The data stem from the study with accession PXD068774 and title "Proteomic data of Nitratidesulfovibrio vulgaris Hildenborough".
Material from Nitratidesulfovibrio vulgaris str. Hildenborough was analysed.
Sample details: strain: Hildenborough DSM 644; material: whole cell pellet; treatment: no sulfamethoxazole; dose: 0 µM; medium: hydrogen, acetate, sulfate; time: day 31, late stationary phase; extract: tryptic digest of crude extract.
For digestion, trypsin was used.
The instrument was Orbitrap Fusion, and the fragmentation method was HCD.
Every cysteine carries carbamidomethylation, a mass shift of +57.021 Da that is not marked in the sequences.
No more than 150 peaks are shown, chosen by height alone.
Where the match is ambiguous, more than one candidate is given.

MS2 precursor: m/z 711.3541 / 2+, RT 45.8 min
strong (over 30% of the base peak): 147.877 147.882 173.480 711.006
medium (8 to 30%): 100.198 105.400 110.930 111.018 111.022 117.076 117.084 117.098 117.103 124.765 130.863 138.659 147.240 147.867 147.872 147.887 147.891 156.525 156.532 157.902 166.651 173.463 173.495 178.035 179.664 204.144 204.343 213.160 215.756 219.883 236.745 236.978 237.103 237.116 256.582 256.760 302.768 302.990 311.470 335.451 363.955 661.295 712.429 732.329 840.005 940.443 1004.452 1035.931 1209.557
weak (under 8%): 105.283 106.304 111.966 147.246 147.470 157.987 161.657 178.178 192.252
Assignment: VLYSNLAGEDANR
Est. probability: 90%
Runners-up: none close
Modifications: none
Molecular formula: C60H96N18O22
Precursor error: -0.7 ppm
Intensity explained: 7%
Cleavages seen: 3 of 12
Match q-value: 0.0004
Protein match: Flagellar M-ring protein (fliF, Q72FA1)
Observed mass: 1420.694 Da
Fragment ions:
  213.160 b(2)
  661.295 y(6)
  732.329 y(7)
  1209.557 y(11)